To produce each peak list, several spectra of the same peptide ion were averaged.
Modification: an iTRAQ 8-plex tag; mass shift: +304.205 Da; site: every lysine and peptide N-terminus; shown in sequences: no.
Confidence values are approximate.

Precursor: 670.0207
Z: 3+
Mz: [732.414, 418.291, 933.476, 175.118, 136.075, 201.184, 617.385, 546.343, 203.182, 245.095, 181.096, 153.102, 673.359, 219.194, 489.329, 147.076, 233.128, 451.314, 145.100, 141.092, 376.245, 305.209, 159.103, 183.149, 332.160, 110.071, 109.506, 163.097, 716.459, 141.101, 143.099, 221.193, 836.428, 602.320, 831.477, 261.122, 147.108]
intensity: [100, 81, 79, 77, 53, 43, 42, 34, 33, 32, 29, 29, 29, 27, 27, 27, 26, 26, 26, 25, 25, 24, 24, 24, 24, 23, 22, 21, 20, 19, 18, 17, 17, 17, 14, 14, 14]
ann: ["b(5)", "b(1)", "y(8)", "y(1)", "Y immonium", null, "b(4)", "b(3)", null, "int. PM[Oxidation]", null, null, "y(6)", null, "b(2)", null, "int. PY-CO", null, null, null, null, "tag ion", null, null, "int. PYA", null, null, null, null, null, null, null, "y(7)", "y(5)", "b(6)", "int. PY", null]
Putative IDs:
1. IAGADVPM[Oxidation]PYAANLER (99%)
Share of listed intensity explained: 58% | Protein match: Pyruvate dehydrogenase E1 component subunit beta-1, mitochondrial (PDH2, Q38799) | Species: Arabidopsis thaliana | Order not fixed by the main ion series: P7-M8, A12-E15

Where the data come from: The biological source of the sample is Arabidopsis thaliana. Fragmentation method: HCD.